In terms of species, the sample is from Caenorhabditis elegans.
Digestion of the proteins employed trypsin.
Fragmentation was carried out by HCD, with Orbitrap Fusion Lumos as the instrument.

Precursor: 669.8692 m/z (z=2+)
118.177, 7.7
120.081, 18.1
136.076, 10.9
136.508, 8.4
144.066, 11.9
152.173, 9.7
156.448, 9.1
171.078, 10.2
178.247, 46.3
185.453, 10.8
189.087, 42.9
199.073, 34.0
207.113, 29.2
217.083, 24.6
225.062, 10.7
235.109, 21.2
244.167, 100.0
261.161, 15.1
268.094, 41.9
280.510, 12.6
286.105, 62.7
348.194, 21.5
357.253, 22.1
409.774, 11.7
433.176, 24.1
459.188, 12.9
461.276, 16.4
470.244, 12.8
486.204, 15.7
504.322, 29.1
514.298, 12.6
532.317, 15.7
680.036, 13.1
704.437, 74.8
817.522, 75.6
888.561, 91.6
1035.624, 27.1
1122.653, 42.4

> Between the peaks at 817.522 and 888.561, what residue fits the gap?
A gap of 71.039 fits alanine (A), residue mass 71.037.

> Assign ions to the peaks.
y2+ (244.167), y8+ (888.561), y7+ (817.522), y6+ (704.437), b3-H2O+ (286.105), a2+ (189.087), y10+ (1122.653), b2-H2O+ (199.073), SF-CO internal (207.113), y4+ (504.322), y9+ (1035.624), b2+ (217.083), b4-H2O+ (433.176), y3+ (357.253), SIF internal (348.194), SF internal (235.109), imm. F (120.081), LSIF internal (461.276), IF internal (261.161)

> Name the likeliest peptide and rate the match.
1. DTSFALSIFLPK	99%

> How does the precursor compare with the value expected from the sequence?
m/z (calc) = 669.8688; error = +0.6 ppm.

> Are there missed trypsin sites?
There are none.

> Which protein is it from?
Serine or cysteine protease inhibitor (srp-6, G5EFH4), residues 228 to 239.